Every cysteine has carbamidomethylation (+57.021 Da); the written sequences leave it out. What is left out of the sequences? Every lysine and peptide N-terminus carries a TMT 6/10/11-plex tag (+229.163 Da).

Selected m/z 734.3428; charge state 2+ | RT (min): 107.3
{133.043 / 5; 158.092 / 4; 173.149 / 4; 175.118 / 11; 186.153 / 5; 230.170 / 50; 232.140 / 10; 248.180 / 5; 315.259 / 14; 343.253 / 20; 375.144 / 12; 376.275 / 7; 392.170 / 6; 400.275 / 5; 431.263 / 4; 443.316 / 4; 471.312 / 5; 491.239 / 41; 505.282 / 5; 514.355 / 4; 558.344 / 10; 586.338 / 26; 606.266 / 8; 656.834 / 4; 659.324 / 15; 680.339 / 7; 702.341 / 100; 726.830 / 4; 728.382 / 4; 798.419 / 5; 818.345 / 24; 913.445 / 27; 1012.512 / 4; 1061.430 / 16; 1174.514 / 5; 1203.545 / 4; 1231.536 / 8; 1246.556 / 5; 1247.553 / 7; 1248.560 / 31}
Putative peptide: LGADM(ox)EDVCGR
Certainty: 99%
Competing matches: none in contention
Elemental formula: C55[13C]4H99N16[15N]O22S2
Precursor error: +0.9 ppm
From protein: Apolipoprotein E (APOE, P02649)
Location: 122-132
Protein's organism: Homo sapiens
Fragment matches:
133.043: immonium C(cam)
158.092: y1-NH3
175.118: y1
230.170: cleaved tag
232.140: y2
315.259: a1
343.253: b1
375.144: y3-NH3
392.170: y3
400.275: b2
443.316: a3
471.312: b3
491.239: y4
558.344: a4
586.338: b4
606.266: y5
702.341: p-CH4SO++
798.419: b6-CH4SO
818.345: y7-CH4SO
913.445: b7-CH4SO
1012.512: b8-CH4SO
1061.430: y10-CH4SO

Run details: Sample organism: Homo sapiens. Sample conditions: material: lung tissue; clinical group: never-smoker lung adenocarcinoma without EGFR or ALK alteration; extract: tryptic peptides, high-pH reversed-phase fraction, global proteome; fraction: 18. Proteins were proteolysed with trypsin. The instrument in this experiment was Q Exactive; ions were fragmented by HCD.